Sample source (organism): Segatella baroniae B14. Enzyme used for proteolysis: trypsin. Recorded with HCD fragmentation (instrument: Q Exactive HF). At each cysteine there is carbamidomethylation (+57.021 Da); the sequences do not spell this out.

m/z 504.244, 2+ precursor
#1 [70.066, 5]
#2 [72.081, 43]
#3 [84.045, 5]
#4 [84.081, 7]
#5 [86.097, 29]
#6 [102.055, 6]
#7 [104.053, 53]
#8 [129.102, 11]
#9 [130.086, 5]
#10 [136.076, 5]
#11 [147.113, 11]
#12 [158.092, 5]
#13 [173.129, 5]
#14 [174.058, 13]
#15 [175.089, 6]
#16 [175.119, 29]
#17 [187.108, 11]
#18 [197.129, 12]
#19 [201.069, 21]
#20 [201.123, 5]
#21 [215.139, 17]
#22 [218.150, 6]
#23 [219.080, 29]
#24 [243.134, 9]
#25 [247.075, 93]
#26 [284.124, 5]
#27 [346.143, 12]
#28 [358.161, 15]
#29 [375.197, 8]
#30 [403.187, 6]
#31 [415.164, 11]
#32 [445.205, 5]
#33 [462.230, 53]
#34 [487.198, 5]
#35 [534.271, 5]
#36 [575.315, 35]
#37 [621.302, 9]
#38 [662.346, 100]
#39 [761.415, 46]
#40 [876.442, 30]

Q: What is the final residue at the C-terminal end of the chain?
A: Arginine, i.e. R.

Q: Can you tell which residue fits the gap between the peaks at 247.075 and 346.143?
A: gap=99.068; residue=valine (V); residue mass=99.068

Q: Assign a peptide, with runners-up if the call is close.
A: MDVSISAER
Probability: 99%

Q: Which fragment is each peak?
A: 72.081 -> V immonium; 84.045 -> E-H2O immonium; 86.097 -> L/I immonium; 102.055 -> E immonium; 104.053 -> M immonium; 158.092 -> y(1)-NH3; 173.129 -> int. SI-CO; 175.119 -> y(1); 187.108 -> int. VS; 201.123 -> int. SI; 219.080 -> a(2); 247.075 -> b(2); 346.143 -> b(3); 375.197 -> y(3); 415.164 -> b(4)-H2O; 445.205 -> y(4)-NH3; 462.230 -> y(4); 575.315 -> y(5); 662.346 -> y(6); 761.415 -> y(7); 876.442 -> y(8)